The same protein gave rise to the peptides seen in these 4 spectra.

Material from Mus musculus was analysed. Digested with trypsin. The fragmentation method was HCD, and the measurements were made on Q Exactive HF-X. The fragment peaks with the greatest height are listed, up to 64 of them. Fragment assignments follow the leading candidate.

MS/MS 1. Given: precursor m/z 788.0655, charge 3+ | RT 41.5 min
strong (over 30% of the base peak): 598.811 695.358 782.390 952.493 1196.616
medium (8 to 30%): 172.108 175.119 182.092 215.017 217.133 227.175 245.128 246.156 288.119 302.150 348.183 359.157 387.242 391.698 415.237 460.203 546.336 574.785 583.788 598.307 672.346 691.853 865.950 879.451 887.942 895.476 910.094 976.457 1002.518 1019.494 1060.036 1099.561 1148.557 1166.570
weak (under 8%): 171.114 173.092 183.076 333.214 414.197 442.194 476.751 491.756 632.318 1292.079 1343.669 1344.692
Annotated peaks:
175.119 → y1 +R
598.307 → y5
695.358 → y6 +P
348.183 → y6++
782.390 → y7 +S
391.698 → y7++
895.476 → y8 +I
952.493 → y9 +G
476.751 → y9++
1099.561 → y10 +F
1196.616 → y11 +P
598.811 → y11++
672.346 → y12++ +F
887.942 → y16++
1002.518 → y18++ +TK
288.119 → b3 +SAE
359.157 → b4 +A
460.203 → b5 +T
1019.494 → b10
1166.570 → b11 +F
583.788 → b11++
632.318 → b12++ +P
442.194 → b5-H2O
1148.557 → b11-H2O
574.785 → b11-H2O++
171.114 → int. GI
173.092 → int. AT
217.133 → int. FP-CO
245.128 → int. FP
302.150 → int. PFG
Putative peptide: SAEATKESSKFPFGISPAQSHR (near certain)

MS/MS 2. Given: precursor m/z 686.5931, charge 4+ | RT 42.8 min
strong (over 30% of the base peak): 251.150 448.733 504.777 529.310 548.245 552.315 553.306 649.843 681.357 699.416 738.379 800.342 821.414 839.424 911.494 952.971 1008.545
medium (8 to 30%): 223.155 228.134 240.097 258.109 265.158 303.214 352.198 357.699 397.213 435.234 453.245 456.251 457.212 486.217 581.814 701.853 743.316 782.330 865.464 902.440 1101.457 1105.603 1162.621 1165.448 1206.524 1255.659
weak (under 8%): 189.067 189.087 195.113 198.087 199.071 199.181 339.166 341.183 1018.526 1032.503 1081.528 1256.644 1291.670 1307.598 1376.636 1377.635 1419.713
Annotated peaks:
303.214 → y2 +KR
529.310 → y4 +PE
265.158 → y4++
699.416 → y6 +GL
911.494 → y8 +PD
456.251 → y8++
1008.545 → y9 +P
504.777 → y9++
1105.603 → y10 +P
553.306 → y10++
1162.621 → y11 +G
581.814 → y11++
1291.670 → y12 +E
1419.713 → y13 +Q
952.971 → y18++
251.150 → b2 +HL
352.198 → b3 +T
453.245 → b4 +T
552.315 → b5 +V
681.357 → b6 +E
341.183 → b6++
738.379 → b7 +G
839.424 → b8 +T
701.853 → y13-NH3++
435.234 → b4-H2O
821.414 → b8-H2O
223.155 → a2
195.113 → int. PP
240.097 → int. EQ-H2O
258.109 → int. EQ
486.217 → int. PGTTE
Putative peptide: HLTTVEGTPGTTEQEGPPPDGLPEKR (near certain)

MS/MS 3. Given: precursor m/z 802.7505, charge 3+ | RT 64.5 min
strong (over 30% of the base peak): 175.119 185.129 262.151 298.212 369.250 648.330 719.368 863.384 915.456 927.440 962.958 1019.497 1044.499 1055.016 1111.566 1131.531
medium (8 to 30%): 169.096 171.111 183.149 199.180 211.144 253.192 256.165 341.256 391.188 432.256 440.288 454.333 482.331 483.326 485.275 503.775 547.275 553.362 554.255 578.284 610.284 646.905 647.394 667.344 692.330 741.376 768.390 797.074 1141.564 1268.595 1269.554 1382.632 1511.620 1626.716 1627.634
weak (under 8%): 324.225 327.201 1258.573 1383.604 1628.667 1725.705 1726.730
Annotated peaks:
175.119 → y1 +R
262.151 → y2 +S
391.188 → y3 +E
554.255 → y4 +Y
667.344 → y5 +L
768.390 → y6 +T
915.456 → y7 +F
1044.499 → y8 +E
1131.531 → y9 +S
1268.595 → y10 +H
1382.632 → y11 +N
1626.716 → y13 +DE
863.384 → y14++ +V
927.440 → y15++ +K
962.958 → y16++ +A
1019.497 → y17++ +L
1055.016 → y18++ +A
1111.566 → y19++ +L
741.376 → y19+++
185.129 → b2 +AL
298.212 → b3 +L
369.250 → b4 +A
482.331 → b5 +L
553.362 → b6 +A
341.256 → a4
797.074 → p-NH3+++
256.165 → int. ALA
Putative peptide: ALLALAKVDENHSEFTLYESR (near certain)

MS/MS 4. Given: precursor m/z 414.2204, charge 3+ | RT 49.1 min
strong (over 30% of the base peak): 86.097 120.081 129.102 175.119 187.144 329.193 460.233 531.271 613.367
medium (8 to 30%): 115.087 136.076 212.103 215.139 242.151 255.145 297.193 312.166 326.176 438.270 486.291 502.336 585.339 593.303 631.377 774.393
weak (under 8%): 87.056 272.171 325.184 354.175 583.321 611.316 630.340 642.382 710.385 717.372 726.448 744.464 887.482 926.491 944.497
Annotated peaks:
175.119 → y1 +R
272.171 → y2 +P
329.193 → y3 +G
460.233 → y4 +M
531.271 → y5 +A
630.340 → y6 +V
717.372 → y7 +S
774.393 → y8 +G
887.482 → y9 +L
944.497 → y10 +G
354.175 → b5
611.316 → b8 +LGS
710.385 → b9 +V
255.145 → y2-NH3
312.166 → y3-NH3
926.491 → y10-H2O
593.303 → b8-H2O
115.087 → a2
583.321 → a8
212.103 → int. GPG
325.184 → int. GPGL
86.097 → immonium L/I
Putative peptide: AAGPGLGSVAMGPR (near certain)

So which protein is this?
AT-rich interactive domain-containing protein 1A (Arid1a, A2BH40).